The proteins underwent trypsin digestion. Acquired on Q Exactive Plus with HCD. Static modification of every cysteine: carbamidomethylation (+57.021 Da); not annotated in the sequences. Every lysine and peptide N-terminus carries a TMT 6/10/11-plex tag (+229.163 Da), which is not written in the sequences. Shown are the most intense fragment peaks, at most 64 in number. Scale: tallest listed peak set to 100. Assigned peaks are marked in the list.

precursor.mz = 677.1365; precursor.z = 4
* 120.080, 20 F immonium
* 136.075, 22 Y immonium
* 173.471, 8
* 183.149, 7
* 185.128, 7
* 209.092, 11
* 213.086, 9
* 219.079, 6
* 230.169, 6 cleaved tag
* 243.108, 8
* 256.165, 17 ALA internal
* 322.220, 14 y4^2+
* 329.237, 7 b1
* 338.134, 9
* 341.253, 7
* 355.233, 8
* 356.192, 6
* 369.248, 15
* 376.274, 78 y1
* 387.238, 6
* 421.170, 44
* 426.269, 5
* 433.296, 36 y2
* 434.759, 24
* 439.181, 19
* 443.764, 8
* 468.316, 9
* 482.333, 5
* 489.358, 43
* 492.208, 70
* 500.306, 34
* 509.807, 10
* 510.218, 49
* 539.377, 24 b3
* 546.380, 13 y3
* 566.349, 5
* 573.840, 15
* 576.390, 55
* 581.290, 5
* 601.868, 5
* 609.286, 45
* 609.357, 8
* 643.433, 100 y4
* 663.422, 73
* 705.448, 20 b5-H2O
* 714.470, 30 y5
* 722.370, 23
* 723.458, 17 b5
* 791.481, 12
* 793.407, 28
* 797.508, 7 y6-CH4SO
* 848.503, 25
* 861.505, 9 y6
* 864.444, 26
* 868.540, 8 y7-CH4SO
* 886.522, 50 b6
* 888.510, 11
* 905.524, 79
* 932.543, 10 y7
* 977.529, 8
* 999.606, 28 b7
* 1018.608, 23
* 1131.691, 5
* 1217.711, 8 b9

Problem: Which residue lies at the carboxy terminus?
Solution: That is lysine (K).

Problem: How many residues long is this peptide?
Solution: It has 22 residues.

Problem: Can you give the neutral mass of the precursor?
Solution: The calculation (m/z − 1.00728) × 4 returns 2704.517 Da.

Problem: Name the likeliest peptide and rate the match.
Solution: VPIPSYLFALASGDIAM[Oxidation]APIGK
P(correct): 99%

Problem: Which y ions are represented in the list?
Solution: y1, y2, y3, y4, y5, y6 and y7.

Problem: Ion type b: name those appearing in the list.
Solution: b1, b3, b5, b6, b7 and b9.

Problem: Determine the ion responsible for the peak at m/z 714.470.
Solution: The peak at m/z 714.470 is the ion y5, which here means the last 5 residues (APIGK), charge 1+.

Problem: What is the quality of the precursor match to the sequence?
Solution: From the calculated m/z, 677.1393, an error of -4.1 ppm follows.